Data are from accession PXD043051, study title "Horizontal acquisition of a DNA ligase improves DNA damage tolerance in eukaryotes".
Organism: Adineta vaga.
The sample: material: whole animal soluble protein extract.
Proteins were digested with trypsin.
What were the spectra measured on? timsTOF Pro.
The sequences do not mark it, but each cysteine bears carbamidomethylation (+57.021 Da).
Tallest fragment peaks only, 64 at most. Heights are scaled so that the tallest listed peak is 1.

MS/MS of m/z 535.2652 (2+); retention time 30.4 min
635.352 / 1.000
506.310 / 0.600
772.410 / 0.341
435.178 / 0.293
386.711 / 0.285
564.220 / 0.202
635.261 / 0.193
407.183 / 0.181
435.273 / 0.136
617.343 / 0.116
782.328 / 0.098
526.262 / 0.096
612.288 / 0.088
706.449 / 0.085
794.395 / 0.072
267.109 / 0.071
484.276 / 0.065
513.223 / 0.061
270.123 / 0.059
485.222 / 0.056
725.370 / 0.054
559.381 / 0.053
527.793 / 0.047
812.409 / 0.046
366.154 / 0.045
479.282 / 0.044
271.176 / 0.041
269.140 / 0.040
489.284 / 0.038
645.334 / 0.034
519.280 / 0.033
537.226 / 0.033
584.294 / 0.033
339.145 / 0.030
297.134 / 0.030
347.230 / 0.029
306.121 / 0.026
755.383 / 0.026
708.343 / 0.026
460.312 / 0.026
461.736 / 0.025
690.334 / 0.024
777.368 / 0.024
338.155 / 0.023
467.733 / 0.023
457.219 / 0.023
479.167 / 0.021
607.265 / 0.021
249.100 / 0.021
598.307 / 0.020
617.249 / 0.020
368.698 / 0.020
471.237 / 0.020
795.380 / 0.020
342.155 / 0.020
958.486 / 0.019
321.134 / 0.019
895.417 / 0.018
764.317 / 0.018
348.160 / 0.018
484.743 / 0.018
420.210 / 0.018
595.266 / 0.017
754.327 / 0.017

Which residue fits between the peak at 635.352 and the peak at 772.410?
The interval measures 137.058 and matches histidine (H), residue mass 137.059.

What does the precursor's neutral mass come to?
That works out to 1068.516 Da: (m/z − 1.00728) × 2.

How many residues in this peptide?
A total of 8 residues.

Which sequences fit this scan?
[Gln->pyro-Glu]-QWHEAFLR (0.99)

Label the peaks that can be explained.
  435.27 y3
  506.31 y4
  635.35 y5
  772.41 y6
  386.71 y6^2
  958.49 y7
  435.18 b3
  564.22 b4
  635.26 b5
  782.33 b6
  895.42 b7
  271.18 y2-17
  489.28 y4-17
  617.34 y5-18
  755.38 y6-17
  471.24 y7-17^2
  617.25 b5-18
  764.32 b6-18
  270.12 a2
  407.18 a3
  607.27 a5
  526.26 precursor-18^2
  249.10 int(HE-18)
  267.11 int(HE)

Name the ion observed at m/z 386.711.
The peak at m/z 386.711 belongs to y6^2, i.e. the last 6 residues (HEAFLR), charge 2+.

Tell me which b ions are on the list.
b3, b4, b5, b6 and b7.

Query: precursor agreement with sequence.
The calculated value is m/z 535.2643, and the resulting error is +1.6 ppm.

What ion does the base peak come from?
m/z 635.352 represents y5, namely the last 5 residues (EAFLR), charge 1+.